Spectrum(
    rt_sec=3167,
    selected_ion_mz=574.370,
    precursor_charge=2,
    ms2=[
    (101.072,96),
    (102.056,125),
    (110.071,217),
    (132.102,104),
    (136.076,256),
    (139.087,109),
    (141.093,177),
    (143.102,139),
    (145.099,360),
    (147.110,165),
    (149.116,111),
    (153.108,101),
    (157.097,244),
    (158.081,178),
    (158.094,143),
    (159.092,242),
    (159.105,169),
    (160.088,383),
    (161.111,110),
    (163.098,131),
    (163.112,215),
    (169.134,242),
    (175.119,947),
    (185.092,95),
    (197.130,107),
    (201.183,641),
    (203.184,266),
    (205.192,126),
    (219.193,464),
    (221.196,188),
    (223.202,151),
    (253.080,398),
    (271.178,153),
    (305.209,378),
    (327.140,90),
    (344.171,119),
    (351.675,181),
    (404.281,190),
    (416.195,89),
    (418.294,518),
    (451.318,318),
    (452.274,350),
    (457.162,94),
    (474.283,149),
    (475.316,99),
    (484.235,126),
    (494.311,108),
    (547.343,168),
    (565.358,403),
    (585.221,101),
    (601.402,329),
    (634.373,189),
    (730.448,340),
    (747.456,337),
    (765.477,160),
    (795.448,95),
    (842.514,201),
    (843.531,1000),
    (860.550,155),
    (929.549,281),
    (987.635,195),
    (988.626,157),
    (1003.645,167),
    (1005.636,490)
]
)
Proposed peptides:
- [+304.2054]-LESLILR: 0.98
Formula: C45[13C]7H94N13[15N]O14; Calculated monoisotopic mass: 1146.7279 Da; Bond coverage: 6 of 6; Protein: Nuclear cap-binding protein subunit 1 (C7M84_000883, A0A3R7PXP8); Location: 33-39; Precursor neutral mass: 1146.725 Da; Order not shown by the fragments: none
Peak labels: 102.06 = immonium E | 158.09 = y(1)-NH3 | 175.12 = y(1) | 271.18 = y(2)-NH3 | 418.29 = b(1) | 547.34 = b(2) | 565.36 = prec-H2O++ | 601.40 = y(5) | 634.37 = b(3) | 730.45 = y(6) | 747.46 = b(4) | 860.55 = b(5)

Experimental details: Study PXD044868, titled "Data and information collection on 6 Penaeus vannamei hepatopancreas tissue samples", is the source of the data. Species sampled: Penaeus vannamei. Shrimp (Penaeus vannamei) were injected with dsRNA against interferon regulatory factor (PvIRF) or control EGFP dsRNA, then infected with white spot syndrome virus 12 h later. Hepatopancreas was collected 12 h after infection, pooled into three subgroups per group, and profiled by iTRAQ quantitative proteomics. Recorded for this sample: material: hepatopancreas; treatment: white spot syndrome virus infection; time: 12 h post infection. The digest was prepared with trypsin. Spectra were acquired on Q Exactive HF.